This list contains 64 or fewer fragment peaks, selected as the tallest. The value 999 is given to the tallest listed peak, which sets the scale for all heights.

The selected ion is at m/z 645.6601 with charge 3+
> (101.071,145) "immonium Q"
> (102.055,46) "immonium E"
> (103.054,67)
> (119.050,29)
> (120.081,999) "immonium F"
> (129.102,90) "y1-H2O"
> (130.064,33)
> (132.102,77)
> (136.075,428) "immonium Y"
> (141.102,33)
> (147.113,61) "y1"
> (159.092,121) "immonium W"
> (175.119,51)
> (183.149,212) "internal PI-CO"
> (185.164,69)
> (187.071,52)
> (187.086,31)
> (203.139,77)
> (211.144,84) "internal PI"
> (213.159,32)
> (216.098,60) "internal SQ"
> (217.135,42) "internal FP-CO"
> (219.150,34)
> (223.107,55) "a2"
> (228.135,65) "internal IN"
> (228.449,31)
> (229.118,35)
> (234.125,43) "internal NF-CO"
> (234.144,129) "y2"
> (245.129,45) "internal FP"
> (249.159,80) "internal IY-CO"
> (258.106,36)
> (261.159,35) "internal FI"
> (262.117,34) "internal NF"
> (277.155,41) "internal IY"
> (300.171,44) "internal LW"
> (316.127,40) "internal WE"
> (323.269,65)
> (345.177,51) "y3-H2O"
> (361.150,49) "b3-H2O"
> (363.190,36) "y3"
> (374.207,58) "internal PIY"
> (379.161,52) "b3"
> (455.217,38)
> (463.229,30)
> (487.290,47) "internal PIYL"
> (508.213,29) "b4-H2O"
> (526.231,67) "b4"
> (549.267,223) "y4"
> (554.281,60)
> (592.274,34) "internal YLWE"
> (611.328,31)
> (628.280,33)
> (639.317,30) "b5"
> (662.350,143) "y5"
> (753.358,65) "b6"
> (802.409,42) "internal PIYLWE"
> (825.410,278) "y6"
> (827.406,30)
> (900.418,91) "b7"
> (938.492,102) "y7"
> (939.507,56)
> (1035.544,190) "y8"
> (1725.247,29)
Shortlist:
1. YSQFINFPIYLWESK (0.99)
Theoretical neutral mass: 1933.9614 Da
Mass error: -1.5 ppm
Intensity explained: 81%
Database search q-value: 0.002
Neutral mass: 1933.958 Da
Residues the ladder does not order: Y1-Q3

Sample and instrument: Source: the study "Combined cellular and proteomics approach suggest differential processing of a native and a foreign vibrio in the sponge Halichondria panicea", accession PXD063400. Sample conditions: organism: Halichondria panicea; material: dissociated sponge cells. Enzyme used for proteolysis: trypsin. Mass spectrometer Q Exactive Plus, fragmentation HCD.